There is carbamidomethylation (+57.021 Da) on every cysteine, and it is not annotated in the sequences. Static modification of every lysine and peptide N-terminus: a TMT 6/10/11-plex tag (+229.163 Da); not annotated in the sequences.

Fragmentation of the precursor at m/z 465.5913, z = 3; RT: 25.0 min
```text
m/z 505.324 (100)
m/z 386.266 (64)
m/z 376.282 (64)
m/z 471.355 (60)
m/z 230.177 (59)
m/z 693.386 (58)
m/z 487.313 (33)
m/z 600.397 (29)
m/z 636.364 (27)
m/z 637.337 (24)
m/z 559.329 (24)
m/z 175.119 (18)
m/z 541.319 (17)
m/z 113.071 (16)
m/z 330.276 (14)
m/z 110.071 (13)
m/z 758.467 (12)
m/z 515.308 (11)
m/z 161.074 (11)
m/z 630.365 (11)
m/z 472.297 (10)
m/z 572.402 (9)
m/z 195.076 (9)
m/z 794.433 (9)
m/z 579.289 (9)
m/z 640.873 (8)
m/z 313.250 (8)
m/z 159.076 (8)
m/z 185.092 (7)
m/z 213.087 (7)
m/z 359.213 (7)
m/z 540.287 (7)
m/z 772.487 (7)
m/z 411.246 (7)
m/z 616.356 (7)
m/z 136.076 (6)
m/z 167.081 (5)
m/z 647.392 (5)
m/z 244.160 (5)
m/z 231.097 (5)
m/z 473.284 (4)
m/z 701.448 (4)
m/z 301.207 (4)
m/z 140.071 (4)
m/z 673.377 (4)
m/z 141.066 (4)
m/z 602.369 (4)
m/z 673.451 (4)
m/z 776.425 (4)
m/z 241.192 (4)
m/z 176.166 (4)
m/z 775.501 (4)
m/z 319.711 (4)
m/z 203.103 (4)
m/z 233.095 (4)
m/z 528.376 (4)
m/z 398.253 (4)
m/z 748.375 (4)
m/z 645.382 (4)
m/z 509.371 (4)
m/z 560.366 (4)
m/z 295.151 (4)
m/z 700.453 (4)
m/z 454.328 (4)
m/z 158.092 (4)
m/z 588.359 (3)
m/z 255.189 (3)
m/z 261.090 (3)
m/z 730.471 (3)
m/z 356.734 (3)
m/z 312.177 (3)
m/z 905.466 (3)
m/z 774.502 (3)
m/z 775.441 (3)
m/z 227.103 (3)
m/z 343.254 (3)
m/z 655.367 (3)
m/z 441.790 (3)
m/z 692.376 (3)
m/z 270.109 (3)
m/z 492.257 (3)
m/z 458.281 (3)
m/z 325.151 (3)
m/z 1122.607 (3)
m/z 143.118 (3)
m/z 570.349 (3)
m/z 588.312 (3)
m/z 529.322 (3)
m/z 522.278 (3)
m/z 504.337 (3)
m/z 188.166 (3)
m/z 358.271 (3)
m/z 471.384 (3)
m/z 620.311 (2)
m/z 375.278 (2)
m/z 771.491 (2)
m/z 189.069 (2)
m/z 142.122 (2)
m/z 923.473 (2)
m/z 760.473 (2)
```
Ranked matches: {"ELSAQPEVHR": "99%"}
Modifications: only the fixed ones
Molecular formula: C57[13C]4H100N17[15N]O19
Error: +0.3 ppm
Cleavages seen: 9 of 9
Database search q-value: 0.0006
Source protein: Phosphatidylinositol-3-phosphatase SAC1 (Sacm1l, Q9EP69)
Location: 175-184
Taxon: Mus musculus
Observed mass: 1393.752 Da
Residues whose order the peaks leave open: none
Peak annotations: 175.119 (y1 +R), 312.177 (y2 +H), 411.246 (y3 +V), 540.287 (y4 +E), 637.337 (y5 +P), 923.473 (y8 +SAQ), 359.213 (b1 +E), 472.297 (b2 +L), 559.329 (b3 +S), 630.365 (b4 +A), 158.092 (y1-17), 295.151 (y2-17), 522.278 (y4-18), 620.311 (y5-17), 748.375 (y6-17), 905.466 (y8-18), 541.319 (b3-18), 602.369 (a4), 110.071 (H immonium)

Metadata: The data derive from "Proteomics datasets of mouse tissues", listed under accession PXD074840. Source organism: Mus musculus. The protease used was trypsin. Instrument and fragmentation method: Orbitrap Exploris 240, HCD.